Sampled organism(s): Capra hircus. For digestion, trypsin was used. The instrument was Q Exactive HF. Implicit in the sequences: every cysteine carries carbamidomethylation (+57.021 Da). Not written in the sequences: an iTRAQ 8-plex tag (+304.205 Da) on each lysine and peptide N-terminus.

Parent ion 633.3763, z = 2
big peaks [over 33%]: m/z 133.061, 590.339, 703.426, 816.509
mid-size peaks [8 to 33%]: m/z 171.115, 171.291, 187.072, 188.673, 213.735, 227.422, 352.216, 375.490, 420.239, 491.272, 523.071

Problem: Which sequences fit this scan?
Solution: DAVLLVFAN 0.99

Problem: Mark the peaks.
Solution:
133.061: y1
187.072: y2-17
420.239: b1
491.272: b2
590.339: b3
703.426: b4
816.509: b5

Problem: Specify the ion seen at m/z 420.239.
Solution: Ion b1 is the peak at m/z 420.239: the first residue (D), charge 1+.

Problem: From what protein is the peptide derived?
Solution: ARF GTPase 1 (ARF1, A0A8C2QW95), residues 314 to 322; the same sequence is also encoded elsewhere (other genes: 6).

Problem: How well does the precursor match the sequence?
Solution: Calculation gives m/z 633.3740, hence an error of +3.7 ppm.